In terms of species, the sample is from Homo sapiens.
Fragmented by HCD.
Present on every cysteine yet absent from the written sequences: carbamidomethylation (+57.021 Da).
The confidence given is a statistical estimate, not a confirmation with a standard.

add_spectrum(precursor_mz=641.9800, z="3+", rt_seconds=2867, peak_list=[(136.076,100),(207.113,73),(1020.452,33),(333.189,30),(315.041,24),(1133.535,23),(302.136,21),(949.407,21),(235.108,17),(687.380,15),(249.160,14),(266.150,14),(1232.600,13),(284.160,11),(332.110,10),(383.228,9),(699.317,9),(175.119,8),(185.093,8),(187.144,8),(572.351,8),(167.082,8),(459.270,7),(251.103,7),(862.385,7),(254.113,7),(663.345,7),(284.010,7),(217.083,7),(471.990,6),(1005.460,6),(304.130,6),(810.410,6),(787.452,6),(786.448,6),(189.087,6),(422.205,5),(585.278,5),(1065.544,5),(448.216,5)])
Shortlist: {"AYSSPSVVLASYNHDGTR": "99%"}
Monoisotopic mass: 1922.9123 Da
Error: +3.1 ppm
Bond coverage: 11 of 17
Source protein: Dolichyl-diphosphooligosaccharide--protein glycosyltransferase subunit STT3B (STT3B, Q8TCJ2)
Observed mass: 1922.918 Da
Peak labels:
136.08 → Y immonium
167.08 → int. SP-18
175.12 → y1
185.09 → int. SP
207.11 → a2
235.11 → b2
251.10 → int. YS
266.15 → int. PSV-18
284.16 → int. PSV
304.13 → b3-18
333.19 → y3
383.23 → int. PSVV
448.22 → y4
585.28 → y5
699.32 → y6
862.39 → y7
949.41 → y8
1020.45 → y9
1133.54 → y10
1232.60 → y11